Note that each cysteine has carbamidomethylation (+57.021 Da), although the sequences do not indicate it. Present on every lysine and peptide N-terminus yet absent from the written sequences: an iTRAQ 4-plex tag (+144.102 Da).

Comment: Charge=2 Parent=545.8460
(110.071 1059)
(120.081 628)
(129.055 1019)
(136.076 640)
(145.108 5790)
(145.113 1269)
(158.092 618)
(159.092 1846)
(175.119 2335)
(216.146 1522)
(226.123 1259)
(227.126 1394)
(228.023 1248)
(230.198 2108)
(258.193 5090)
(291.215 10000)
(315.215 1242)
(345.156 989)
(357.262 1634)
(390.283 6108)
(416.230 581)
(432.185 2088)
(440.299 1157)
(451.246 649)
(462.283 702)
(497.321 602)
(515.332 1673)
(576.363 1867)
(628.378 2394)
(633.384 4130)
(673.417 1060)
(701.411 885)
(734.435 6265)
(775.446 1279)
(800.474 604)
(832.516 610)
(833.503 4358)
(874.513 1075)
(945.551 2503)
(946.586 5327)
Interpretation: LVTGWVK [0.90]
Modified residues: only the fixed ones | Intensity explained: 64% | Bond coverage: 6 of 6 | Observed mass: 1089.677 Da
Identified fragments: 291.215: y_1, 390.283: y_2, 576.363: y_3, 633.384: y_4, 734.435: y_5, 833.503: y_6, 258.193: b_1, 357.262: b_2, 515.332: b_4, 701.411: b_5, 800.474: b_6, 440.299: b_3-H2O, 497.321: b_4-H2O, 230.198: a_1, 673.417: a_5, 345.156: internal TGW, 159.092: imm. W, 145.108: intact tag

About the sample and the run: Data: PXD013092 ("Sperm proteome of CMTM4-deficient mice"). Biological source: Mus musculus. Sample conditions: material: sperm; itraq mix: Cmtm4 knockout and wild type. The enzyme used for digestion was trypsin. Spectrometer: Q Exactive.